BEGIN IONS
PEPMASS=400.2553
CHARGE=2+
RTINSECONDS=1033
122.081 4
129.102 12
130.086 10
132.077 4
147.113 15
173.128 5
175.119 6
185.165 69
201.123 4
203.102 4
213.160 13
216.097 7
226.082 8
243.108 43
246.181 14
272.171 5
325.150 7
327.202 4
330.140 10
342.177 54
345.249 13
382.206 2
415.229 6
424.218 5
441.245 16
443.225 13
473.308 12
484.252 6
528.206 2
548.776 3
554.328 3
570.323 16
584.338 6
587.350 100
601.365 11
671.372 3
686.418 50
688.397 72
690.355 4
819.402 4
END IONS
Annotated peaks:
147.113	y1 +K
246.181	y2 +V
345.249	y3 +V
473.308	y4 +Q
587.350	y5 +N
686.418	y6 +V
213.160	b2 +LV
327.202	b3 +N
554.328	b5 +QV
129.102	y1-H2O
130.086	y1-NH3
570.323	y5-NH3
185.165	a2
243.108	NQ internal
342.177	VNQ internal
441.245	VNQV internal
Putative peptide: LVNQVVK (confidence 99%)
Modifications: none
Elemental formula: C36H66N10O10
Calculated mass: 798.4963 Da
Mass error: -0.4 ppm
Share of listed intensity explained: 69%
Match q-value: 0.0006
Protein: Uncharacterized protein (SS50377_16167, V6LH53)
Residues: 1633-1639
Protein's organism: Spironucleus salmonicida
Measured neutral mass: 798.496 Da
Order not fixed by the main ion series: none

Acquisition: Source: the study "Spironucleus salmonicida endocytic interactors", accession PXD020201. The sample was prepared from Spironucleus salmonicida. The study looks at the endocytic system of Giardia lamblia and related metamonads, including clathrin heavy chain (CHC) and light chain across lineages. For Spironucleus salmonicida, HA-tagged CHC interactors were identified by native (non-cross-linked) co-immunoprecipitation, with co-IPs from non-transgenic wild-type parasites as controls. Experimental condition: extract: native anti-HA co-immunoprecipitation eluate. Proteins were subjected to digestion with trypsin. Source instrument: Orbitrap Fusion Lumos.